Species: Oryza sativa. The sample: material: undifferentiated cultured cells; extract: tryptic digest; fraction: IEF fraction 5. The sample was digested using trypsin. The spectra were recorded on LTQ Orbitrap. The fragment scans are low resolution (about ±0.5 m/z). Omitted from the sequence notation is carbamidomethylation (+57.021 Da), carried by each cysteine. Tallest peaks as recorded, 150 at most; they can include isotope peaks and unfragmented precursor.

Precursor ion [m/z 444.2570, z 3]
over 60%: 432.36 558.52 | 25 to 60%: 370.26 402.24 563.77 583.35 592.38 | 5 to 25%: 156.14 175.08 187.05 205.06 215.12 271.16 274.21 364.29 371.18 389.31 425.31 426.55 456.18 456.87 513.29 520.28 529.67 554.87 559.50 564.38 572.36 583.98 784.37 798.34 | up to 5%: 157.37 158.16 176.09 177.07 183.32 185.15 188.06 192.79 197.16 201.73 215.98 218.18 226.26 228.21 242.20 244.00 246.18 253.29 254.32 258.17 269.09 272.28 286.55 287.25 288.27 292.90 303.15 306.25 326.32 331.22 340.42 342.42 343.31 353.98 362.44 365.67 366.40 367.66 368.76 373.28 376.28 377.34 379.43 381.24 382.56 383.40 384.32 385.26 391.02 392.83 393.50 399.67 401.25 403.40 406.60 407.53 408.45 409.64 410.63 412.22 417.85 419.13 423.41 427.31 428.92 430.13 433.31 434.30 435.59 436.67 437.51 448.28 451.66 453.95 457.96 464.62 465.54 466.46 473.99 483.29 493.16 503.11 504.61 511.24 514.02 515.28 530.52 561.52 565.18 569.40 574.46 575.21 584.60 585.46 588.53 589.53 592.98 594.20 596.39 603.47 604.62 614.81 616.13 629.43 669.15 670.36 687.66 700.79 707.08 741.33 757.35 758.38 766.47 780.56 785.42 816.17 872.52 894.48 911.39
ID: FGTIKPDGIQVR
Chance of being right: 99%
Modifications: none
Formula: C60H99N17O17
Calculated mass: 1329.7405 Da
Precursor error: +6.5 ppm
Share of listed intensity explained: 36%
Cleavages seen: 10 of 11
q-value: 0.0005
Observed mass: 1329.749 Da
Residues the ladder does not order: P6-D7
Assignments:
  583.35 y11-H2O²⁺
  402.24 y3
  563.77 y10²⁺
  592.38 y11²⁺
  175.08 y1
  513.29 y9²⁺
  187.05 b2-H2O
  456.87 y8²⁺
  784.37 y7
  274.21 y2
  572.36 y5
  205.06 b2
  401.25 b4-H2O
  766.47 y7-H2O
  392.83 y7²⁺
  515.28 y4
  306.25 b3
  258.17 y4²⁺
  403.40 y3+i
  785.42 y7+i